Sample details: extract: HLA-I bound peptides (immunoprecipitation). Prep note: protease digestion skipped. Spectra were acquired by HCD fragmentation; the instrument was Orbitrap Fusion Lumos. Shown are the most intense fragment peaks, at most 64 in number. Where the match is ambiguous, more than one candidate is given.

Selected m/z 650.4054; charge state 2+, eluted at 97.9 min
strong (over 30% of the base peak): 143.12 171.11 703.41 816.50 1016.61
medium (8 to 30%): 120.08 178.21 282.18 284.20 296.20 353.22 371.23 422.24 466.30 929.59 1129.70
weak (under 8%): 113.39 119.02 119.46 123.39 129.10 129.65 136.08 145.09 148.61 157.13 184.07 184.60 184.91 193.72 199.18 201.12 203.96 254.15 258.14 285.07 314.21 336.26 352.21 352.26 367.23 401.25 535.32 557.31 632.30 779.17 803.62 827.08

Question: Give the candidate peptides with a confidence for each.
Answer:
  AVLSILPAIFQK - 99%

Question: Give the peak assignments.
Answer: [(120.08, "F immonium"), (129.10, "y1-H2O"), (143.12, "a2"), (171.11, "b2"), (201.12, "internal LS"), (258.14, "y2-NH3"), (282.18, "internal LPA"), (284.20, "b3"), (296.20, "internal LSI-H2O"), (314.21, "internal LSI"), (352.21, "y6^2+"), (353.22, "b4-H2O"), (371.23, "b4"), (422.24, "y3"), (466.30, "b5-H2O"), (535.32, "y4"), (557.31, "internal PAIFQ"), (703.41, "y6"), (816.50, "y7"), (929.59, "y8"), (1016.61, "y9"), (1129.70, "y10")]